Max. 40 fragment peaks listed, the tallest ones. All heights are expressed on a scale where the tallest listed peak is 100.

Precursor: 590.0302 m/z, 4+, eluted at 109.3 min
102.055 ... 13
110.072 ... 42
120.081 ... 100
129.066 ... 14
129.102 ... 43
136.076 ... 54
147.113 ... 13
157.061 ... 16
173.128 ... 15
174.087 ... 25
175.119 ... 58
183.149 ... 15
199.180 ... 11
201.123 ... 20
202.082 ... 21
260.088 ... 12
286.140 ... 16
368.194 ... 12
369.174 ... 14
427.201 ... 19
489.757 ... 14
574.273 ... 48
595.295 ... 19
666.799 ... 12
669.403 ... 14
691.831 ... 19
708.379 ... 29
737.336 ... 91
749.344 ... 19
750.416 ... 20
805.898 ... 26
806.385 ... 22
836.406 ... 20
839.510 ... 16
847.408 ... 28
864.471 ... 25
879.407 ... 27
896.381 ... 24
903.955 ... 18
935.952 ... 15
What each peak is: 175.12 [y1 +R] | 427.20 [y3 +HD] | 574.27 [y4 +F] | 737.34 [y5 +Y] | 369.17 [y5 2+] | 836.41 [y6 +V] | 691.83 [y10 2+] | 749.34 [y11 2+ +D] | 805.90 [y12 2+ +I] | 879.41 [y13 2+ +M[+15.9949]] | 935.95 [y14 2+ +L] | 202.08 [b2 +NS] | 847.41 [y13-CH4SO 2+] | 903.96 [y14-CH4SO 2+] | 174.09 [a2] | 260.09 [SGD internal] | 286.14 [GDL internal] | 102.06 [Imm-E] | 110.07 [Imm-H] | 120.08 [Imm-F] | 136.08 [Imm-Y]
Best match: NSGDLLM[+15.9949]IDRENFVYFHDR (confidence 99%)
Elemental formula: C103H153N29O33S
Matched intensity: 66%
Bonds covered: 11 of 18
Protein: Long-chain fatty acid transport protein 2 (Slc27a2, O35488)
Position in protein: 462-480
Species: Mus musculus
Precursor neutral mass: 2356.092 Da

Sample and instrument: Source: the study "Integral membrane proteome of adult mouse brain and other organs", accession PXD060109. Sample from Mus musculus. Recorded for this sample: genotype: wild type; material: kidney; extract: integral membrane fraction (carbonate-extracted); time: adult. The digest was prepared with trypsin.